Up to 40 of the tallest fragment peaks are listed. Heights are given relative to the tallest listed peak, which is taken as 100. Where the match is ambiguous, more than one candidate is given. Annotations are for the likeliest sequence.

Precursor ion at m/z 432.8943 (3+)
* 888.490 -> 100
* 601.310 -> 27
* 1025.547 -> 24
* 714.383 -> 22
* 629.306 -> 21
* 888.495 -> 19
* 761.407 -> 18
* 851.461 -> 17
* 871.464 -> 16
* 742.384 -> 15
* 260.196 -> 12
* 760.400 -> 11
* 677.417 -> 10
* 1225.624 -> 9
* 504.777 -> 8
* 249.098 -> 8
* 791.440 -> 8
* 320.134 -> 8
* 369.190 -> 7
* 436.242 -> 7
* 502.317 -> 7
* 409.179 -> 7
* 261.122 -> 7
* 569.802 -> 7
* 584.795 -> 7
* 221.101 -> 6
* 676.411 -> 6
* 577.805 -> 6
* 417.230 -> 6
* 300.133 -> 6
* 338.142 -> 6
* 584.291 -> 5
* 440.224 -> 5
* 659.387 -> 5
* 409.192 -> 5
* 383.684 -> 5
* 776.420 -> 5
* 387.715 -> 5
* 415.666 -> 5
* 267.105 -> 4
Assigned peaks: [(260.196, "y2"), (676.411, "y5"), (791.440, "y6"), (888.495, "y7"), (1025.547, "y8"), (577.805, "y9++"), (1225.624, "y10"), (409.179, "b4"), (659.387, "y5-NH3"), (387.715, "y6-NH3++"), (871.464, "y7-NH3"), (436.242, "y7-NH3++"), (320.134, "AEH-H2O internal"), (338.142, "AEH internal"), (629.306, "PDRPY internal"), (742.384, "PDRPYL internal")]
Putative peptide: AAEHPDRPYLK - 0.99
Modified residues: none
Chemical formula: C58H89N17O17
Calculated monoisotopic mass: 1295.6622 Da
Mass error: -0.9 ppm
Explained intensity: 36%
Bond coverage: 7 of 10
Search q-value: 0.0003
Precursor neutral mass: 1295.661 Da
Residues whose order the peaks leave open: R7-Y9, L10-K11

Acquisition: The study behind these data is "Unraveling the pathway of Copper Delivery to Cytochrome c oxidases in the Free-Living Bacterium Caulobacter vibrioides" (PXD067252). Sample source (organism): Caulobacter vibrioides NA1000. Recorded for this sample: strain: NA1000; material: whole cells. Cleavage enzyme: trypsin. What were the spectra measured on? timsTOF Pro.